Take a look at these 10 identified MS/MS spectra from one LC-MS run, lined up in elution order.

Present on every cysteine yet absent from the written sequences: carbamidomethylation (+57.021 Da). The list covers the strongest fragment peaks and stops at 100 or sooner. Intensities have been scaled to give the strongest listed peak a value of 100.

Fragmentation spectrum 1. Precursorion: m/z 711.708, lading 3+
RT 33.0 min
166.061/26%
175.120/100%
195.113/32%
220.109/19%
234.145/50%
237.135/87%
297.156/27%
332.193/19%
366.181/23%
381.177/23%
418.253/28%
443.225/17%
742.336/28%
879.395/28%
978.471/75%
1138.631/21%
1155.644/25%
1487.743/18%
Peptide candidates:
* KGEQPSDHVPVVVDLDSRR	0.90
Formula: C90H149N29O31 | Intensity explained: 70% | Bonds covered: 7 of 18
Peak assignments: 175.120 (y1) | 237.135 (int(HV)) | 978.471 (b9) | 418.253 (y3) | 879.395 (b8) | 742.336 (b7) | 297.156 (b3-18) | 1155.644 (y10) | 1138.631 (y10-17) | 1487.743 (b14) | 443.225 (b4)

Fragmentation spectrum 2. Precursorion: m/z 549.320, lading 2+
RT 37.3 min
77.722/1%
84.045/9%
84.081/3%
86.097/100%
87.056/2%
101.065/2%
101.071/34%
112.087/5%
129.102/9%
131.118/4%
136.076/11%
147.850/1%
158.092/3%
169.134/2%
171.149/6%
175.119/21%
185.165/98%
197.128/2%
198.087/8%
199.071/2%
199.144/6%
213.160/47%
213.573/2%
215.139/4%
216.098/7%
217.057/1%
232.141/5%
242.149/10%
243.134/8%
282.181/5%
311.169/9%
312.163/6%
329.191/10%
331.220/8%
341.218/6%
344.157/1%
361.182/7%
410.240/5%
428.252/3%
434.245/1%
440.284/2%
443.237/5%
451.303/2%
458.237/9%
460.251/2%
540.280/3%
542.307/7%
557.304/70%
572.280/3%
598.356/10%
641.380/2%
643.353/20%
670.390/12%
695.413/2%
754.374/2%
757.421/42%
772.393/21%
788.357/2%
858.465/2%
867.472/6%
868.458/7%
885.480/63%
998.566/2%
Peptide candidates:
* VLQSLPVGER	0.99
Formula: C48H84N14O15 | Intensity explained: 75% | Bonds covered: 8 of 9
Peak assignments: 86.097 (Imm-L/I) | 185.165 (a2) | 557.304 (y5) | 885.480 (y8) | 213.160 (b2) | 757.421 (y7) | 101.071 (Imm-Q) | 175.119 (y1) | 670.390 (y6) | 242.149 (int(LQ)) | 84.045 (Imm-E-18) | 198.087 (int(QS-18)) | 361.182 (y3) | 868.458 (y8-17) | 216.098 (int(QS)) | 341.218 (b3) | 867.472 (y8-18) | 410.240 (b4-18) | 443.237 (y8^2) | 112.087 (Imm-R-17) | 428.252 (b4) | 158.092 (y1-17) | 540.280 (y5-17) | 998.566 (y9) | 169.134 (int(PV-28)) | 460.251 (y4) | 197.128 (int(PV)) | 344.157 (y3-17)
Likely interfering peptide: IVIETVNPGR [z=2] - 232.141 (y2) | 329.191 (y3) | 542.307 (y5) | 643.353 (y6) | 772.393 (y7)

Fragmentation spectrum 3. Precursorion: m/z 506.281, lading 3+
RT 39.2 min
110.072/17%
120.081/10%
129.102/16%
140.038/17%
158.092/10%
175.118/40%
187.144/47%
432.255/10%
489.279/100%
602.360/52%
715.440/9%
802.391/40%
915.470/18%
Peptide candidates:
* LRAQM[Oxidation]EGLLGSGLR	0.90
Formula: C63H113N21O20S | Intensity explained: 72% | Bonds covered: 5 of 13
Peak assignments: 489.279 (y5) | 602.360 (y6) | 175.118 (y1) | 802.391 (b7) | 915.470 (b8) | 158.092 (y1-17) | 432.255 (y4) | 715.440 (y7)

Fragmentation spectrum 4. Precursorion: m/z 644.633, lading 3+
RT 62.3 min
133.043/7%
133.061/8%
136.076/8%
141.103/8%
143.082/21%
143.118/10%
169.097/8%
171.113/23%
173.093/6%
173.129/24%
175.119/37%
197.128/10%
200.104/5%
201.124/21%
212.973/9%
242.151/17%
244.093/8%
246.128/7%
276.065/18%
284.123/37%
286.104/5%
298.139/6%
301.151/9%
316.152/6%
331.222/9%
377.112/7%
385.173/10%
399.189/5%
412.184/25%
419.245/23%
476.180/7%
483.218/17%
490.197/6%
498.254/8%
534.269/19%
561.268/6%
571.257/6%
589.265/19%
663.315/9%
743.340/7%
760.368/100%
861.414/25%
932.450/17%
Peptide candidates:
* VTDCIPADQATPEDLMR	0.99
Formula: C79H130N22O30S2 | Intensity explained: 77% | Bonds covered: 11 of 16
Peak assignments: 760.368 (y6) | 175.119 (y1) | 284.123 (int(PAD)) | 861.414 (y7) | 412.184 (int(PADQ)) | 173.129 (a2) | 419.245 (y3) | 201.124 (b2) | 534.269 (y4) | 589.265 (b5) | 276.065 (int(DC)) | 932.450 (y8) | 483.218 (int(PADQA)) | 663.315 (y5) | 301.151 (int(QAT)) | 244.093 (int(DQ)) | 169.097 (int(PA)) | 141.103 (int(PA-28)) | 133.043 (Imm-C(cam)) | 377.112 (int(TDC)) | 476.180 (b4) | 743.340 (y6-17) | 490.197 (int(TDCI)) | 571.257 (b5-18) | 561.268 (a5) | 298.139 (b3-18) | 316.152 (b3) | 173.093 (int(AT)) | 200.104 (int(QA)) | 399.189 (int(ATPE))

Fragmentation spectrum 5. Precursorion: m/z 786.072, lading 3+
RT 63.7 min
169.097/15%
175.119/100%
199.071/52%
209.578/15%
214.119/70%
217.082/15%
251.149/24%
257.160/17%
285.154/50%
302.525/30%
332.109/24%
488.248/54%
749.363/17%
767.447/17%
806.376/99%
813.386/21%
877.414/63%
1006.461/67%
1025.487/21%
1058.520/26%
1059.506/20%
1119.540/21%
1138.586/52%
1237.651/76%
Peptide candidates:
* AAAAADPARTELVIEAGNFPTDR	0.99
Formula: C101H162N30O35 | Intensity explained: 82% | Bonds covered: 11 of 22
Peak assignments: 175.119 (y1) | 806.376 (y7) | 1237.651 (b13) | 214.119 (b3) | 1006.461 (y9) | 877.414 (y8) | 488.248 (y4) | 199.071 (int(TD-18)) | 1138.586 (b12) | 285.154 (b4) | 1119.540 (y10) | 1025.487 (b11) | 257.160 (a4) | 749.363 (y6) | 169.097 (int(PA)) | 217.082 (int(TD))

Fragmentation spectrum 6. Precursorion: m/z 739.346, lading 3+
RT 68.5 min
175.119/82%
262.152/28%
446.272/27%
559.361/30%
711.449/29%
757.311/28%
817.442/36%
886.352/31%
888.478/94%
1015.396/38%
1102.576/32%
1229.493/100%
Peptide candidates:
* RYYGGCEEVDVAEELAISR	0.99
Formula: C94H146N26O34S | Intensity explained: 95% | Bonds covered: 11 of 18
Peak assignments: 1229.493 (b10) | 888.478 (y8) | 175.119 (y1) | 1015.396 (b8) | 817.442 (y7) | 1102.576 (y10) | 886.352 (b7) | 559.361 (y5) | 757.311 (b6) | 262.152 (y2) | 446.272 (y4)

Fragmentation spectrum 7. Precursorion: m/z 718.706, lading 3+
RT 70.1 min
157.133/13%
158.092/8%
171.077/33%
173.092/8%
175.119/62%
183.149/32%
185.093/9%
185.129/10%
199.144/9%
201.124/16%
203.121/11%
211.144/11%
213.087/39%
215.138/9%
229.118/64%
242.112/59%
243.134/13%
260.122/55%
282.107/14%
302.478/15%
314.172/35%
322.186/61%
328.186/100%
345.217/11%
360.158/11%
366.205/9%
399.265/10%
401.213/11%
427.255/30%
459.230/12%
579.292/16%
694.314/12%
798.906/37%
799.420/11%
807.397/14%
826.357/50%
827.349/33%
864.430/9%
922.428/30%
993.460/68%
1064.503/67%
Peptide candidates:
* IDVVMPIPDSSRPAAMEVAR	0.90
Formula: C92H156N26O29S2 | Intensity explained: 34% | Bonds covered: 5 of 19
Peak assignments: 328.186 (b3) | 229.118 (b2) | 175.119 (y1) | 798.906 (y15^2) | 314.172 (int(DVV)) | 427.255 (b4) | 579.292 (y11-17^2) | 201.124 (a2) | 360.158 (int(MEV)) | 864.430 (y16^2) | 158.092 (y1-17)
Likely interfering peptide: TSALAADLDAADFR [z=2] - 260.122 (b3) | 322.186 (y2) | 694.314 (y6) | 807.397 (y7) | 922.428 (y8) | 993.460 (y9) | 1064.503 (y10)

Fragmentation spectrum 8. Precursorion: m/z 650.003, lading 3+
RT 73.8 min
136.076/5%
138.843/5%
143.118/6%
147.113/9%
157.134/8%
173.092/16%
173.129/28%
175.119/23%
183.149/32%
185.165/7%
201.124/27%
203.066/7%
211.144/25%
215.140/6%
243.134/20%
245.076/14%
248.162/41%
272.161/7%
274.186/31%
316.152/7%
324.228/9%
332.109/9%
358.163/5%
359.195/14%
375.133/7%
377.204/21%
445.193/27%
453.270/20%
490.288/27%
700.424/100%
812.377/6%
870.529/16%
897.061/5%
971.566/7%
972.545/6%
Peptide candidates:
* LSDELGAGSM[Oxidation]TGLPIIETK	0.99
Formula: C83H142N20O31S | Intensity explained: 79% | Bonds covered: 9 of 18
Peak assignments: 700.424 (y6) | 248.162 (y2) | 183.149 (int(LP-28)) | 173.129 (a2) | 490.288 (y4) | 201.124 (b2) | 445.193 (b4) | 211.144 (int(LP)) | 377.204 (y3) | 453.270 (int(PIIE)) | 243.134 (int(EL)) | 870.529 (y8) | 245.076 (int(DE)) | 359.195 (y3-18) | 332.109 (int(SDE)) | 147.113 (y1) | 324.228 (int(LPI)) | 203.066 (int(SD)) | 316.152 (b3) | 272.161 (int(TGL)) | 215.140 (int(EL-28)) | 812.377 (b9-18) | 358.163 (int(DEL))

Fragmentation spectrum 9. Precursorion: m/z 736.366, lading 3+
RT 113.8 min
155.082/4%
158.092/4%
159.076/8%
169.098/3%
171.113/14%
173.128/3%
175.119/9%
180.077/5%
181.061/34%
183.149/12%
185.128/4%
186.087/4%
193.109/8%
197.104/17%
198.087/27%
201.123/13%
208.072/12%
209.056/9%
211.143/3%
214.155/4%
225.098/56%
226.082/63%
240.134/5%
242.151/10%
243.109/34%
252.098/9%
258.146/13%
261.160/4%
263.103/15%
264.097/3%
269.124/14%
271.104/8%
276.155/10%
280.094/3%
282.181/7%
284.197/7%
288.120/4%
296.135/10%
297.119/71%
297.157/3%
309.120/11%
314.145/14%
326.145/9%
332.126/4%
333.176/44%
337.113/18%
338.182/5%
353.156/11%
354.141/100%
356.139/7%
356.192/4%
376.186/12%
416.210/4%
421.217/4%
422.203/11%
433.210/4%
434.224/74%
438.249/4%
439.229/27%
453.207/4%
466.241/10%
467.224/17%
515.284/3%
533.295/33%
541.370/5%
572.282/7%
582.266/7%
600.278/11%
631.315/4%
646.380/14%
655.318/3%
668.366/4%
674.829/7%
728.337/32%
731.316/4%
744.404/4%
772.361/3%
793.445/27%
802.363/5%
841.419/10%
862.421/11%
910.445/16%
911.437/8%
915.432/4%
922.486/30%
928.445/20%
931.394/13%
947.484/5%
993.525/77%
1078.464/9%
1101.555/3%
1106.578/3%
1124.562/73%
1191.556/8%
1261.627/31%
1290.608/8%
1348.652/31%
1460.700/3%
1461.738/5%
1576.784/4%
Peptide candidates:
* QNAGIFDISHMAEFLVTGEK	0.99
Formula: C98H151N25O31S | Intensity explained: 73% | Bonds covered: 16 of 19
Peak assignments: 354.141 (b4-17) | 993.525 (y9) | 434.224 (y4) | 1124.562 (y10) | 297.119 (b3-17) | 226.082 (b2-17) | 225.098 (b2-18) | 333.176 (y3) | 243.109 (b2) | 533.295 (y5) | 728.337 (b7-18) | 1261.627 (y11) | 1348.652 (y12) | 922.486 (y8) | 793.445 (y7) | 928.445 (b9-18) | 467.224 (b5-17) | 910.445 (y16-17^2) | 263.103 (int(FD)) | 646.380 (y6) | 314.145 (b3) | 171.113 (int(GI)) | 201.123 (int(IS)) | 258.146 (y2-18) | 376.186 (int(IFD)) | 862.421 (y15^2) | 353.156 (b4-18) | 841.419 (b8-18) | 466.241 (b5-18) | 276.155 (y2) | 242.151 (int(AGI)) | 296.135 (b3-18) | 159.076 (int(TG)) | 356.139 (int(SHM)) | 674.829 (y12^2) | 338.182 (int(ISH)) | 947.484 (y17^2) | 1461.738 (y13) | 186.087 (int(NA)) | 631.315 (b6) | 433.210 (int(GIFD)) | 288.120 (int(TGE)) | 356.192 (int(NAGI)) | 416.210 (y4-18) | 332.126 (int(MAE)) | 261.160 (int(IF)) | 453.207 (int(DISH)) | 1576.784 (y14) | 158.092 (int(NA-28)) | 515.284 (y5-18) | 173.128 (int(IS-28)) | 772.361 (b14-18^2)

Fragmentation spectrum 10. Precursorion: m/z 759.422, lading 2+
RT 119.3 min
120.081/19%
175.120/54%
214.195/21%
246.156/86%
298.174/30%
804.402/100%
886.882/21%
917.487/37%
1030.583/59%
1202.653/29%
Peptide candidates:
* TTITALLGMALADAR	0.90
Formula: C65H116N18O21S | Intensity explained: 74% | Bonds covered: 5 of 14
Peak assignments: 804.402 (y8) | 246.156 (y2) | 175.120 (y1) | 917.487 (y9) | 298.174 (b3-18) | 1202.653 (y12)

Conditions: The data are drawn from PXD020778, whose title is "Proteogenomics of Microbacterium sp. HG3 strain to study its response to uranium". Origin (species): Microbacterium sp. Sample details: strain: HG3. Proteins were cut into peptides with trypsin. Instrument | Q Exactive HF.